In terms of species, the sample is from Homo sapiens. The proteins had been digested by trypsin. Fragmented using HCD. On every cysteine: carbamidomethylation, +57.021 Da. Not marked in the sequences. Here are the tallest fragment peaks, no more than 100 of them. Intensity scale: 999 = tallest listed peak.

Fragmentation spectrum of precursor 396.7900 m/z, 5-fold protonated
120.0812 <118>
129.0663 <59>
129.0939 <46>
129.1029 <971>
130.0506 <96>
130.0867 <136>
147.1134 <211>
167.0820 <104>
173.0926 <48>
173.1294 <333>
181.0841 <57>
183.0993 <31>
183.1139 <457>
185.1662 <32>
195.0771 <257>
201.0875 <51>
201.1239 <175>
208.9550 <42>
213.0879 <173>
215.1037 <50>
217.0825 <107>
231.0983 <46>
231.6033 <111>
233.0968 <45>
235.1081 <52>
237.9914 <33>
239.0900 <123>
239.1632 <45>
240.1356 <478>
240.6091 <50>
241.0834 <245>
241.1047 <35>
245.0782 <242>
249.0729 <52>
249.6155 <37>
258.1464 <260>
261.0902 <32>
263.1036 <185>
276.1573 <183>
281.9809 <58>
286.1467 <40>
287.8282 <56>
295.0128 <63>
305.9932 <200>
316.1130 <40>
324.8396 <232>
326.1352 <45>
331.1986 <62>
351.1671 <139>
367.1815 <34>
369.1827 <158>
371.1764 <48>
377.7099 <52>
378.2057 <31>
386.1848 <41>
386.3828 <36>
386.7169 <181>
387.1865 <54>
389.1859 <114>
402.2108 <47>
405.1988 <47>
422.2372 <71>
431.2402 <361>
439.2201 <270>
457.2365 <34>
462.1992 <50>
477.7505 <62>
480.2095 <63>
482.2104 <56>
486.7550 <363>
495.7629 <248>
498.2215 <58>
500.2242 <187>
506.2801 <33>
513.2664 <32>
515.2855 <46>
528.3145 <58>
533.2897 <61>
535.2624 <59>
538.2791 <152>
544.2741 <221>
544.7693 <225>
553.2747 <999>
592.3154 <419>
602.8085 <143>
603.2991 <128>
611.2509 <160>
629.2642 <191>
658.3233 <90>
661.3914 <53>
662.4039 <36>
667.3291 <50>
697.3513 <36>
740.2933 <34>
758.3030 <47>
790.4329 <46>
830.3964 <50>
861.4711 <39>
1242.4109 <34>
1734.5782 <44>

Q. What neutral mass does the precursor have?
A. From (m/z − 1.00728) × 5 we get 1978.914 Da.

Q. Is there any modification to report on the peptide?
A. No, there is none to report.

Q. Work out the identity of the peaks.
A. y(1) = 147.1134 | y(2) = 276.1573 | y(3) = 405.1988 | y(4) = 533.2897 | y(5) = 661.3914 | y(5)^2 = 331.1986 | y(6) = 790.4329 | y(7) = 861.4711 | y(7)^2 = 431.2402 | y(7)^3 = 287.8282 | y(8)^2 = 495.7629 | y(9)^2 = 553.2747 | y(9)^3 = 369.1827 | y(10)^2 = 602.8085 | y(10)^3 = 402.2108 | y(11)^2 = 667.3291 | y(1)-H2O = 129.1029 | y(1)-NH3 = 130.0867 | y(2)-H2O = 258.1464 | y(3)-H2O = 387.1865 | y(4)-H2O = 515.2855 | y(6)-H2O^2 = 386.7169 | y(7)-H2O^2 = 422.2372 | y(8)-H2O^2 = 486.7550 | y(9)-H2O^2 = 544.2741 | y(11)-H2O^2 = 658.3233 | b(2)-H2O = 241.0834 | b(4)-H2O = 498.2215 | b(4)-H2O^2 = 249.6155 | b(5)-H2O = 629.2642 | b(6)-H2O = 758.3030 | a(2) = 231.0983 | int DEA = 316.1130 | int EKM-H2O = 371.1764 | int EKM = 389.1859

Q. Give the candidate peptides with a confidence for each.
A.
* EEEKMEVDEAEKKEEK (99%)

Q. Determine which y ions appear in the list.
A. y1, y2, y3, y4, y5, y6, y7, y8, y9, y10 and y11.